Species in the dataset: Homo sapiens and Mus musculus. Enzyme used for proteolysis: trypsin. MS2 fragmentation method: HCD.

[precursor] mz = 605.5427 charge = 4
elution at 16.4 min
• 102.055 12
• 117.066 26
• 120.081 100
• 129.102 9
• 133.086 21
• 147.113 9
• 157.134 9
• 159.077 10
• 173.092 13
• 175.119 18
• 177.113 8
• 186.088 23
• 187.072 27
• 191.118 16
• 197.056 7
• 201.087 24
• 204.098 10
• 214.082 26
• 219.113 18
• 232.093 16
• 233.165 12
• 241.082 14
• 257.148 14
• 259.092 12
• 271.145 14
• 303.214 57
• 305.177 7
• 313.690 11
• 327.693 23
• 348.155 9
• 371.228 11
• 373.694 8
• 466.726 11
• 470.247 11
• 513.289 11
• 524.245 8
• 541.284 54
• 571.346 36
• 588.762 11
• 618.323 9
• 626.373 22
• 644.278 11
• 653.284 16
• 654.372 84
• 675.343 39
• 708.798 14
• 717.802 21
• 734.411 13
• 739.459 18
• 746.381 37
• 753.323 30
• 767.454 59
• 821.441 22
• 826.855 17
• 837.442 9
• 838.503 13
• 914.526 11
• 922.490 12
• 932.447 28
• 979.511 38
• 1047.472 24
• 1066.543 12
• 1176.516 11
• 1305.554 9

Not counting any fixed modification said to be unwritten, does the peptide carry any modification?
No, there is none to report.

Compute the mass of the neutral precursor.
2418.142 Da = 4 × (m/z − 1.00728).

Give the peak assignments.
102.055,Imm-E
120.081,Imm-F
159.077,internal GE-CO
173.092,internal AE-CO
175.119,y1
186.088,internal NA
187.072,internal GE
191.118,internal FA-CO
201.087,internal AE
219.113,internal FA
241.082,internal EE-H2O
259.092,internal EE
271.145,b5++
303.214,y2
327.693,b6++
348.155,internal FAE
373.694,y7++
466.726,y9++
470.247,b4
513.289,a5
524.245,y10++
541.284,b5
588.762,y11++
618.323,y5
626.373,a6
644.278,y12-H2O++
653.284,y12++
654.372,b6
675.343,y6
708.798,y13-H2O++
717.802,y13++
739.459,a7
746.381,y7
753.323,y14++
767.454,b7
826.855,y15++
914.526,b8
932.447,y9
1047.472,y10
1176.516,y11
1305.554,y12

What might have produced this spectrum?
ARQNALLFAEEEDGEAGAEDKR
Confidence: 0.99
Next best: none

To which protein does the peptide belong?
Neurosecretory protein VGF (VGF, O15240, Homo sapiens), residues 398 to 419 (other genes whose proteins hold it: 1).

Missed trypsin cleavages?
Missed cleavage count: 2; located after R2 and K21.

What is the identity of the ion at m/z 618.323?
The ion at m/z 618.323 is y5, corresponding to the last 5 residues (AEDKR), charge 1+.